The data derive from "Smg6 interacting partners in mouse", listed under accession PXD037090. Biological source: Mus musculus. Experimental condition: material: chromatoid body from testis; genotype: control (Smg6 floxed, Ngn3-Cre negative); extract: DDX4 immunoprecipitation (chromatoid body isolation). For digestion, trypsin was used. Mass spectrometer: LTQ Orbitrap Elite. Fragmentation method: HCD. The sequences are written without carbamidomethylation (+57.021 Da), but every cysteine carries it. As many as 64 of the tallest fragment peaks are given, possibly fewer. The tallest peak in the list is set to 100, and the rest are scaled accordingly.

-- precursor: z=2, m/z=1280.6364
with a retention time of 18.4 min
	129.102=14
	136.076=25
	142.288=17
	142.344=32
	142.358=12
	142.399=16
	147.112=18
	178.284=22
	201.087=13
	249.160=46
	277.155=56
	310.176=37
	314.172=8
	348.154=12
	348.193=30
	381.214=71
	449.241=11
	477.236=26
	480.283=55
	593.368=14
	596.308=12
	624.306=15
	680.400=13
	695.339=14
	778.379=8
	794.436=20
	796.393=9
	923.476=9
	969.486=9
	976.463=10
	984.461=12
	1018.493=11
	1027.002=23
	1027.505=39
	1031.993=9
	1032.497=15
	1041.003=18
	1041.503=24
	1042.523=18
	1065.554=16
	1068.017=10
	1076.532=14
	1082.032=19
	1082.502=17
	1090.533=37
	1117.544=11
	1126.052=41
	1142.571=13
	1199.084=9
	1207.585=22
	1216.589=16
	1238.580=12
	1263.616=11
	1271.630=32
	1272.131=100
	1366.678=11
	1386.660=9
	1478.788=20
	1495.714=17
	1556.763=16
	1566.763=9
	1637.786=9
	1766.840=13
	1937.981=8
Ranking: {"YLAEFATGNDRKEAAENSLVAYK": "99%"}
Modified residues: none
Monoisotopic mass: 2559.2605 Da
Intensity explained: 77%
Cleavages seen: 19 of 22
Protein: 14-3-3 protein epsilon (Ywhae, P62259)
Position in protein: 131-153
Taxon: Mus musculus
Order taken from the database: Y1-L2, G8-D10
Peak assignments: [(147.112, "y1"), (310.176, "y2"), (381.214, "y3"), (480.283, "y4"), (593.368, "y5"), (680.400, "y6"), (794.436, "y7"), (923.476, "y8"), (1065.554, "y10"), (1478.788, "y13"), (1042.523, "y19(2+)"), (1142.571, "y21(2+)"), (277.155, "b2"), (348.193, "b3"), (477.236, "b4"), (624.306, "b5"), (695.339, "b6"), (796.393, "b7"), (1238.580, "b11"), (1366.678, "b12"), (1495.714, "b13"), (1566.763, "b14"), (1637.786, "b15"), (1766.840, "b16"), (984.461, "b18(2+)"), (1041.003, "b19(2+)"), (1090.533, "b20(2+)"), (1126.052, "b21(2+)"), (1207.585, "b22(2+)"), (129.102, "y1-18"), (778.379, "b7-18"), (1031.993, "b19-18(2+)"), (1032.497, "b19-17(2+)"), (1082.032, "b20-17(2+)"), (1117.544, "b21-17(2+)"), (249.160, "a2"), (449.241, "a4"), (596.308, "a5"), (1271.630, "prec-18(2+)"), (1272.131, "prec-17(2+)"), (201.087, "int. AE"), (314.172, "int. LAE"), (348.154, "int. AEF"), (136.076, "Y immonium"), (1041.503, "b19(2+)+i")]